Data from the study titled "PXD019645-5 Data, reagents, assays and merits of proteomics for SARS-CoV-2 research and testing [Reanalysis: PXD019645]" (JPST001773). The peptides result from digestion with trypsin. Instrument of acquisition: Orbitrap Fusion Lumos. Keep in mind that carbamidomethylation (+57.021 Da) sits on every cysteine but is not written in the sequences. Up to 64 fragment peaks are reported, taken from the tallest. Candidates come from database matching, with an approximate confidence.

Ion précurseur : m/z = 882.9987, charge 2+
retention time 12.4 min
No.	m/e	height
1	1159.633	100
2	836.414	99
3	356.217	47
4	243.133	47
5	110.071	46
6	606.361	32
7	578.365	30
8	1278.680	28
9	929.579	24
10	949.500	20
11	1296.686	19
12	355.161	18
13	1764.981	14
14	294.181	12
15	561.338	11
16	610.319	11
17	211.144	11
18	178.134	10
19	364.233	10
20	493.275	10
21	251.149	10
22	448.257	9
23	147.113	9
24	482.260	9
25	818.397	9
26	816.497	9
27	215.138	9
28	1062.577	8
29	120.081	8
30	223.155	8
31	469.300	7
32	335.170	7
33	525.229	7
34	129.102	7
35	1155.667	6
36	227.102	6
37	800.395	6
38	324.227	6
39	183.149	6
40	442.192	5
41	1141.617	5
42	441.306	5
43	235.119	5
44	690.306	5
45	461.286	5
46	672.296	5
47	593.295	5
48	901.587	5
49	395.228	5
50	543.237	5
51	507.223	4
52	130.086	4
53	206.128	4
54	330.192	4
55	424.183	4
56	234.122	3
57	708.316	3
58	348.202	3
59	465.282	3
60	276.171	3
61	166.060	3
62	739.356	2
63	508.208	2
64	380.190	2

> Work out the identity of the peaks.
y1 at 147.113 | y2 at 294.181 | y3 at 395.228 | y4 at 482.260 | y5 at 610.319 | y6 at 739.356 | y7 at 836.414 | y8 at 949.500 | y9 at 1062.577 | y10 at 1159.633 | y11 at 1296.686 | b2 at 243.133 | b3 at 356.217 | b4 at 469.300 | b5 at 606.361 | b7 at 816.497 | b8 at 929.579 | b10 at 1155.667 | y1-H2O at 129.102 | y1-NH3 at 130.086 | y2-H2O at 276.171 | y5-NH3 at 593.295 | y7-H2O at 818.397 | y10-H2O at 1141.617 | y11-H2O at 1278.680 | a2 at 215.138 | a4 at 441.306 | a5 at 578.365 | a8 at 901.587 | parent at 1764.981 | int PI-CO at 183.149 | int PI at 211.144 | int LH-CO at 223.155 | int PE at 227.102 | int HP at 235.119 | int LH at 251.149 | int PII at 324.227 | int LHP at 348.202 | int PEQ at 355.161 | int LLH at 364.233 | int PEQS at 442.192 | int LLHP at 461.286 | int ELLH at 493.275 | int PEQST at 543.237 | int PEQSTF at 690.306 | imm(H) at 110.071 | imm(F) at 120.081

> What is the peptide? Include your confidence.
LELLHPIIPEQSTFK
Confidence in the match: 99%
Also possible: none

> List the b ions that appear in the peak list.
b2, b3, b4, b5, b7, b8 and b10.

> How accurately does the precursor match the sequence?
The calculated value is m/z 882.9984, and the resulting error is +0.4 ppm.